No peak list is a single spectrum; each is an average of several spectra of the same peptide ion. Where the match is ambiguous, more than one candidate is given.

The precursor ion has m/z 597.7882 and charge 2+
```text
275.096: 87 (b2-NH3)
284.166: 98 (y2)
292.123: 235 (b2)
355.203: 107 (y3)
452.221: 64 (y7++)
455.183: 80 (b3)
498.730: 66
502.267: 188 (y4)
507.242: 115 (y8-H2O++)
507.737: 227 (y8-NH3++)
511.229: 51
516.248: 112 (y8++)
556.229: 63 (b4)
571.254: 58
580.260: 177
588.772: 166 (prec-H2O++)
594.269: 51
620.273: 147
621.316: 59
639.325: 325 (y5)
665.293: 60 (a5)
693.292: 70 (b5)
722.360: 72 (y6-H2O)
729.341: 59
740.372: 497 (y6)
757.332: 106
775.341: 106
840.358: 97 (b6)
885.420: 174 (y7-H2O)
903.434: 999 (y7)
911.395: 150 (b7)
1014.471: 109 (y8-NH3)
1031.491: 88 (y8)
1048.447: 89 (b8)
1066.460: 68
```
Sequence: YQYTHFAHK
Match probability: 99%
Molecular formula: C57H75N15O14; Theoretical neutral mass: 1193.5618 Da; Matched intensity: 82%

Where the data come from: The biological source of the sample is Zea mays. Precursors were fragmented using CID.